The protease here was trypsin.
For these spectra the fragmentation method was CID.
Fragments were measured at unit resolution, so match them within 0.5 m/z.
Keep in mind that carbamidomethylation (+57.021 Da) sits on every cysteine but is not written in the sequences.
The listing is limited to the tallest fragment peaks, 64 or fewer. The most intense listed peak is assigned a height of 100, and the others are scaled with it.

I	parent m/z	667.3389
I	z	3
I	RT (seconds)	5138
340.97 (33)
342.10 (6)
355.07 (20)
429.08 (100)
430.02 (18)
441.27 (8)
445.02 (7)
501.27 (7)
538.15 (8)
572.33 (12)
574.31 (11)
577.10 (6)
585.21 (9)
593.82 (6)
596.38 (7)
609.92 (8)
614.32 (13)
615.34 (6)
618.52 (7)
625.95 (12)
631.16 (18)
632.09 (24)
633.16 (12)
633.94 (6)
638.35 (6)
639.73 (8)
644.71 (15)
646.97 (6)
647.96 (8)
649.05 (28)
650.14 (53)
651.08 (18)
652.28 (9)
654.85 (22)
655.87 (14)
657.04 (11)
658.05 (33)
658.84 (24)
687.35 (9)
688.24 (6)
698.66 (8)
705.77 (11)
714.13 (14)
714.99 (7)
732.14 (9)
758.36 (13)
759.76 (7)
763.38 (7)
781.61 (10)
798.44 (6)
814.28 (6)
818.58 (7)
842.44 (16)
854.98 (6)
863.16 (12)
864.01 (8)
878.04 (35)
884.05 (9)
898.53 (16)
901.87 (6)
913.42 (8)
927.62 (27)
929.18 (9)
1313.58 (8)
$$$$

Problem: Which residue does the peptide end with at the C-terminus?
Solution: Lysine (K).

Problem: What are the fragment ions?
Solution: 538.15 [b5], 574.31 [y5], 593.82 [y11++], 687.35 [y6], 714.13 [b13++], 732.14 [y13++], 758.36 [y7], 781.61 [y14++], 814.28 [b7], 842.44 [b15++], 863.16 [y15++], 878.04 [b16++], 898.53 [y16++], 913.42 [b8], 927.62 [b17++], 1313.58 [b12]

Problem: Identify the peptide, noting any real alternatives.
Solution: GFAYVEFVEAEAIQEAVK
How sure: firm
Could also be: -